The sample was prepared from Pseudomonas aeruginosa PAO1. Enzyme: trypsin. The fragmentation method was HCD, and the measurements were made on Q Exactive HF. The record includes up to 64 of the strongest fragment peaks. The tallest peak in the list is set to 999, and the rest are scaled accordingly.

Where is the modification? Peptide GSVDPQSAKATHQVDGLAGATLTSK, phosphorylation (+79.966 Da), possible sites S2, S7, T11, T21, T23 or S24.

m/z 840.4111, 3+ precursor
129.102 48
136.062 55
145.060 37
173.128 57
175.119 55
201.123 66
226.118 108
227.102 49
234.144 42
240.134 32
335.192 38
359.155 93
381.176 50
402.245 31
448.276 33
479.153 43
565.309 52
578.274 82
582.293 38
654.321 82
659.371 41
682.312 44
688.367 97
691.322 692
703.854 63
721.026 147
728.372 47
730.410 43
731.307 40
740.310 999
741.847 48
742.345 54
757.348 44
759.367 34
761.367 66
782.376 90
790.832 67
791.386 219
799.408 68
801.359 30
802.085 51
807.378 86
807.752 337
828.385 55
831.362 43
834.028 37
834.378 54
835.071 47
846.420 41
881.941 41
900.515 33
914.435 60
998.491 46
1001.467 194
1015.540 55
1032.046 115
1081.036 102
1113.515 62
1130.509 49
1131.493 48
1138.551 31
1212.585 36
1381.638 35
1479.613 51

T21 accounts for y3 at 335.192 and y4 at 448.276, which T23 cannot do. Checked against y2 at 234.144, y3 at 335.192 and y4 at 448.276: T21 fits, no fit for S24. b13 2+ at 654.321, b14 2+ at 703.854 and b15 2+ at 761.367 will fit T21 but will not fit T11. It is on T21, making the peptide GSVDPQSAKATHQVDGLAGAT[Phospho]LTSK.

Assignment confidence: 0.98
Fragment ions:
129.102	y1-H2O
145.060	b2
226.118	b3-H2O
234.144	y2
335.192	y3
359.155	b4
448.276	y4
654.321	b13 2+
659.371	y7-H3PO4
682.312	y6-H2O
703.854	b14 2+
730.410	y8-H3PO4
757.348	y7
759.367	y22 3+
761.367	b15 2+
807.752	precursor-H3PO4 3+
828.385	y8
846.420	b17 2+
881.941	b18 2+
900.515	y10-H3PO4
998.491	y10
1015.540	y11-H3PO4
1032.046	y21-H3PO4 2+
1081.036	y21 2+
1113.515	y11
1138.551	y22 2+
1212.585	y12